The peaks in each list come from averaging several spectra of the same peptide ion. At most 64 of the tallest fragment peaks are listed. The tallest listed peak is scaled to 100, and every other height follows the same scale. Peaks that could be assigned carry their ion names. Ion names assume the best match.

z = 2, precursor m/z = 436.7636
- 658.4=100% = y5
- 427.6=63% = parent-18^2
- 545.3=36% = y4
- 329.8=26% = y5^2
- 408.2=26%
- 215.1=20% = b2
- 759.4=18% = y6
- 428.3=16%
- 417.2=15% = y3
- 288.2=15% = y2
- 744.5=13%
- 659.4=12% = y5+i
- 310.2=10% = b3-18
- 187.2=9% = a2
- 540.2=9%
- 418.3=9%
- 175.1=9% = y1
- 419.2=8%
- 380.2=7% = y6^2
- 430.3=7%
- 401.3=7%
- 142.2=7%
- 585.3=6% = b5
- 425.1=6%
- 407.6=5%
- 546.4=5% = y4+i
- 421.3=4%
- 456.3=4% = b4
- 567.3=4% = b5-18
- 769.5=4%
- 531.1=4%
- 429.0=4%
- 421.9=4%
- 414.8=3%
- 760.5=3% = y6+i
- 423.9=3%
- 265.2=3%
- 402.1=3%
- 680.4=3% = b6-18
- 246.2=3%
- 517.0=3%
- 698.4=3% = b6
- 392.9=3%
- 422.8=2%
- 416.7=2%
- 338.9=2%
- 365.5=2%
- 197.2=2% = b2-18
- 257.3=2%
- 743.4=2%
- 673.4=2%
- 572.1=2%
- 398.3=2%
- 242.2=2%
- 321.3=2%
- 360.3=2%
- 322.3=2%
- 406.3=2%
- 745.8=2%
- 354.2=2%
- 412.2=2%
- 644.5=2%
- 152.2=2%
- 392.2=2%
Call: ITIQEIR, probability 99%
Protein: SNF1-like protein kinase ssp2 (ssp2, O74536) | Residues the ladder does not order: none

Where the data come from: The biological material was derived from Schizosaccharomyces pombe. Spectra were acquired by CID fragmentation. The fragment scans are low resolution (about ±0.5 m/z).